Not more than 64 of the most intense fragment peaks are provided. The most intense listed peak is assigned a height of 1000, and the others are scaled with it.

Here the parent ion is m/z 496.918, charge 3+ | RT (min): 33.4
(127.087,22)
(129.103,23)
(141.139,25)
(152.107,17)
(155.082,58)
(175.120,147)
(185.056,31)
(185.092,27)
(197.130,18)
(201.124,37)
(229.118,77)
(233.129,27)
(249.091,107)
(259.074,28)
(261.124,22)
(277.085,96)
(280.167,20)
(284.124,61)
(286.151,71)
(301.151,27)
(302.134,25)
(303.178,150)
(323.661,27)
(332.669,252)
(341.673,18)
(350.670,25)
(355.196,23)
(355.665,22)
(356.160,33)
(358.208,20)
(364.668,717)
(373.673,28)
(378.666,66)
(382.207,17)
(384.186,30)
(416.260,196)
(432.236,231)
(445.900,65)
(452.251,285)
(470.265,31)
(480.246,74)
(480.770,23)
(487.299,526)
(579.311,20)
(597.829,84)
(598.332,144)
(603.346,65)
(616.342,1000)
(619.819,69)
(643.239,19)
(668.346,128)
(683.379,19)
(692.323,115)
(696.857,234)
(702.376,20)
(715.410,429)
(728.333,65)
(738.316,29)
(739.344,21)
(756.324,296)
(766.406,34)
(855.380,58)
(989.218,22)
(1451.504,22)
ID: M(+15.99)EPGETIVEALQR [high]
PTMs: oxidation on M1; Formula: C62H105N17O23S; Calculated monoisotopic mass: 1487.7290 Da; Backbone bonds with an ion: 7 of 12; Organism: Homo sapiens; Order taken from the database: M1-E2, P3-I7
Fragment ions: 127.09 is PG-CO internal | 155.08 is PG internal | 175.12 is y1 | 201.12 is VE-CO internal | 229.12 is VE internal | 249.09 is a2 | 259.07 is b2-H2O | 277.09 is b2 | 284.12 is EPG internal | 286.15 is y2-NH3 | 303.18 is y2 | 358.21 is y6 2+ | 416.26 is y3 | 487.30 is y4 | 597.83 is y11-H2O 2+ | 598.33 is y5-H2O | 616.34 is y5 | 643.24 is b6-H2O | 715.41 is y6 | 756.32 is b7-H2O

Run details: Material from Homo sapiens was analysed. The enzyme used for digestion was trypsin. Fragmentation: HCD.